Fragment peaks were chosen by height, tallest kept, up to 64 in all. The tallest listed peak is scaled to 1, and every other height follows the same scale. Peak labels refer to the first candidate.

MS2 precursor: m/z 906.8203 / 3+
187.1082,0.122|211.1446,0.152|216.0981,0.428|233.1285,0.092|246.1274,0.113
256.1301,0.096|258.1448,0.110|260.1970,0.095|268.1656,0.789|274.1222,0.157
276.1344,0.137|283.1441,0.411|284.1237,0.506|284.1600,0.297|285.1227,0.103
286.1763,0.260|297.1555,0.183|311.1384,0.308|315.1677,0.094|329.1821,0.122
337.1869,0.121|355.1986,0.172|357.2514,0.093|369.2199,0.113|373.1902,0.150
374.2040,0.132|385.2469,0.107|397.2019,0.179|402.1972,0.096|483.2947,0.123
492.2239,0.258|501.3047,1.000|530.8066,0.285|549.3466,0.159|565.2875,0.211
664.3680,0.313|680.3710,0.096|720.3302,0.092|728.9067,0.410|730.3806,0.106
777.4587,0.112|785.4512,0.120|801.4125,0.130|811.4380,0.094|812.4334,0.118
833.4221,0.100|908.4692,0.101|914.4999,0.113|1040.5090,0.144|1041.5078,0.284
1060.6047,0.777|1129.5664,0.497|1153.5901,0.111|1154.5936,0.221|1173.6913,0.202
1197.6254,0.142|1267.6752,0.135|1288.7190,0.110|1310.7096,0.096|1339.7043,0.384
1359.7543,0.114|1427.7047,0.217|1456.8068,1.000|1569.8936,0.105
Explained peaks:
- 258.1448: internal-SAV
- 260.1970: y2
- 283.1441: b4-H2O
- 284.1237: internal-PAD
- 297.1555: internal-VSQ-H2O
- 315.1677: internal-VSQ
- 329.1821: internal-SQL
- 374.2040: a5
- 385.2469: y4-NH3
- 402.1972: b5
- 530.8066: y9++
- 664.3680: y6
- 728.9067: y13++
- 730.3806: internal-PK[Carboxymethyl]IDFA
- 777.4587: y7
- 785.4512: y14++
- 1060.6047: y9
- 1173.6913: y10
- 1288.7190: y11
- 1359.7543: y12
- 1456.8068: y13
- 1569.8936: y14
Possible sequences:
#1 GVSGTFQSAVSQLPADLPK[Carboxymethyl]IDFAALK | possible

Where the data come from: Organisms in this study: Caenorhabditis elegans and Homo sapiens. Proteins were cut into peptides with trypsin. Acquisition: HCD on Q Exactive HF.